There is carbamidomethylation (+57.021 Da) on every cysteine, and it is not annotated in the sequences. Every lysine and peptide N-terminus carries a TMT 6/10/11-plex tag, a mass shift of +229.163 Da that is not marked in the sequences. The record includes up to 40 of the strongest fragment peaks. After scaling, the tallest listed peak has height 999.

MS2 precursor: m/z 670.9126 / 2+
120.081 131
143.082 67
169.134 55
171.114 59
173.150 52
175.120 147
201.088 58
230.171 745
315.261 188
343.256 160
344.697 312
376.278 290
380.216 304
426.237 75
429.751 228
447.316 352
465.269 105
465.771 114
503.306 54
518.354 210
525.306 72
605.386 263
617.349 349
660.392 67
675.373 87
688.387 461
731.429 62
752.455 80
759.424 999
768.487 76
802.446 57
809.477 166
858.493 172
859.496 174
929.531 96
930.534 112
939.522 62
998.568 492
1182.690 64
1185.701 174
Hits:
1) LPVTQVIGER: 90%
PTMs: only the fixed ones | Molecular formula: C57[13C]4H106N15[15N]O17 | Precursor mass error: +6.0 ppm | Explained intensity: 24% | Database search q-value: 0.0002 | From protein: Binding-protein-dependent transport systems inner membrane component (Dhaf_1272, B8G211) | Residues: 94-103 | Organism: Desulfitobacterium hafniense | Measured neutral mass: 1339.811 Da | Residues the ladder does not order: P2-V3, T4-Q5, V6-E9
Fragment annotation: 175.120 y1, 230.171 tag ion, 315.261 a1, 343.256 b1, 768.487 b5, 802.446 y7, 998.568 y9

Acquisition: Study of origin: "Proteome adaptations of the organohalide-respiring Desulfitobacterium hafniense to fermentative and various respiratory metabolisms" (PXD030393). Organism: Desulfitobacterium hafniense DCB-2. Sample conditions: strain: DCB-2; material: cells; extract: OFF-Gel peptide fraction; fraction: 07. The protease used was trypsin. Mass spectrometer Orbitrap Fusion Lumos, fragmentation HCD.